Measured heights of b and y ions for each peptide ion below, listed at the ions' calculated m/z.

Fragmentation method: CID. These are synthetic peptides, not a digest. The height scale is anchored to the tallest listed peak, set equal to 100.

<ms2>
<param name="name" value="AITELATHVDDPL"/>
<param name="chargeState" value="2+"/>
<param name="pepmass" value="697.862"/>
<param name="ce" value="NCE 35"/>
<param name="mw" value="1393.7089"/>
<masses>229.155 344.182 415.219 459.209 468.761 528.303 555.277 558.277 583.788 599.340 605.801 632.314 662.343 796.384 837.446 867.421 936.515 980.505 1051.542 1109.547 1166.569 1210.595</masses>
<heights>31 14 2 4 3 4 2 6 4 5 8 15 7 5 9 10 15 3 28 1 100 2</heights>
<ion>"y2" "y3" "b4" "y4" "b9^2+" "b5" "y10^2+" "y5" "b11^2+" "b6" "y11^2+" "b12^2+" "y12^2+" "y7" "b8" "y8" "b9" "y9" "b10" "y10" "b11" "y11"</ion>
</ms2>

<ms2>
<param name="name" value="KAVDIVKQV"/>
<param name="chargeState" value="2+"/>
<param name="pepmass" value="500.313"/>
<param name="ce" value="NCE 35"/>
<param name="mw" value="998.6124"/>
<masses>200.139 246.145 264.163 299.208 313.697 374.240 377.745 400.747 414.235 436.266 441.774 473.308 527.319 586.392 626.387 701.419 754.482 800.488 871.525 882.541</masses>
<heights>6 21 2 8 1 34 3 3 34 4 89 33 27 28 69 26 100 28 44 6</heights>
<ion>"b2" "y2" "b5^2+" "b3" "b6^2+" "y3" "b7^2+" "y7^2+" "b4" "y8^2+" "b8^2+" "y4" "b5" "y5" "b6" "y6" "b7" "y7" "y8" "b8"</ion>
</ms2>

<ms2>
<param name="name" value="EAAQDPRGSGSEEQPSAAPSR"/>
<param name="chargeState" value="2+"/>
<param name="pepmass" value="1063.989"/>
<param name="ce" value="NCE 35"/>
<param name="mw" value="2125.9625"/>
<masses>685.363 806.887 813.421 942.464 999.467 1359.614</masses>
<heights>1 100 2 1 2 2</heights>
<ion>"y7" "y16^2+" "y8" "y9" "y20^2+" "y14"</ion>
</ms2>

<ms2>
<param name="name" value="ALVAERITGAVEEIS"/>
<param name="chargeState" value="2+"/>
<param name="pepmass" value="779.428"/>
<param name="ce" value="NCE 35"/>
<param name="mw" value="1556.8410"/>
<masses>348.177 355.234 477.219 484.277 491.788 541.322 576.288 605.843 640.378 647.325 670.364 687.367 704.346 726.906 743.909 753.462 805.394 854.509 911.531 918.478 982.568 1081.636 1210.679 1274.659 1339.722</masses>
<heights>2 2 16 1 3 7 9 10 3 4 100 2 16 38 3 14 7 38 10 2 48 84 15 1 18</heights>
<ion>"y3" "b4" "y4" "b5" "b10^2+" "b11^2+" "y5" "b12^2+" "b6" "y6" "b13^2+" "y13^2+" "y7" "b14^2+" "y14^2+" "b7" "y8" "b8" "b9" "y9" "b10" "b11" "b12" "y12" "b13"</ion>
</ms2>

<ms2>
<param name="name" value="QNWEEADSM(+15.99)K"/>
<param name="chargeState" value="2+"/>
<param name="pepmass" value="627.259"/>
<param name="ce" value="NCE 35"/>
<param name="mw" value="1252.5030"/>
<masses>243.109 284.126 294.148 348.647 381.180 413.168 429.188 496.207 506.208 558.231 563.229 567.244 687.273 696.287 758.310 825.329 873.337 1011.409 1107.405 1125.452</masses>
<heights>24 5 3 2 80 18 15 93 56 18 39 100 16 96 13 75 33 48 3 2</heights>
<ion>"b2" "y5^2+" "y2" "y6^2+" "y3" "y7^2+" "b3" "y4" "y8^2+" "b4" "y9^2+" "y5" "b5" "y6" "b6" "y7" "b7" "y8" "b9" "y9"</ion>
</ms2>

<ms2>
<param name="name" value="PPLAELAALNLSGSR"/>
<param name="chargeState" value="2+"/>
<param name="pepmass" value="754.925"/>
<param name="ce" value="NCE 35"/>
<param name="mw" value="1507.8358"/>
<masses>308.197 319.172 379.234 406.204 409.230 501.291 508.277 519.289 565.812 601.330 621.361 633.331 657.872 692.398 706.399 746.416 763.435 817.453 876.519 888.490 990.562 1001.574 1103.646 1130.616 1190.678 1201.654 1314.738 1334.731 1411.790</masses>
<heights>10 6 19 13 1 3 29 11 3 1 25 43 3 29 23 57 11 78 11 100 7 63 7 37 4 37 16 2 13</heights>
<ion>"b3" "y3" "b4" "y4" "y8^2+" "y10^2+" "b5" "y5" "y11^2+" "y12^2+" "b6" "y6" "y13^2+" "b7" "y14^2+" "y7" "b8" "y8" "b9" "y9" "b10" "y10" "b11" "y11" "b12" "y12" "y13" "b14" "y14"</ion>
</ms2>

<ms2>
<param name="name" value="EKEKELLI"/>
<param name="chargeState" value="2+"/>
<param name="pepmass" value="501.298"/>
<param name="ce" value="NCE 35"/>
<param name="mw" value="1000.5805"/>
<masses>245.186 258.145 358.270 372.729 387.187 435.750 436.776 487.313 515.282 615.408 644.325 744.450 757.409 870.493 872.545</masses>
<heights>48 10 10 5 24 100 76 19 10 33 10 81 29 57 33</heights>
<ion>"y2" "b2" "y3" "y6^2+" "b3" "b7^2+" "y7^2+" "y4" "b4" "y5" "b5" "y6" "b6" "b7" "y7"</ion>
</ms2>

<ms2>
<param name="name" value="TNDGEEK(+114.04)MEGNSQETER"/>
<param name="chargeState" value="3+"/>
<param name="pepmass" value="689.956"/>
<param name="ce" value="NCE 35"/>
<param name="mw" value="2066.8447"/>
<masses>216.098 304.162 331.125 375.175 388.146 405.209 432.196 460.707 510.209 517.189 525.228 534.252 574.730 590.749 603.241 646.231 660.262 662.310 703.778 711.818 749.342 767.807 776.339 832.329 840.860 863.385 869.371 882.852 888.369 920.407 926.884 947.374 983.906 1019.410 1049.449 1148.452 1180.490 1205.474</masses>
<heights>5 3 6 2 1 11 3 3 2 7 6 19 5 12 3 8 4 16 11 10 19 13 21 5 6 8 20 1 8 24 100 1 2 6 6 4 2 2</heights>
<ion>"b2" "y2" "b3" "y6^2+" "b4" "y3" "y7^2+" "y8^2+" "b8^2+" "b5" "y9^2+" "y4" "b9^2+" "y10^2+" "b10^2+" "b6" "b11^2+" "y5" "b12^2+" "y11^2+" "y6" "b13^2+" "y12^2+" "b14^2+" "y13^2+" "y7" "y14^2+" "b15^2+" "b7" "y8" "y15^2+" "b16^2+" "y16^2+" "b8" "y9" "b9" "y10" "b10"</ion>
</ms2>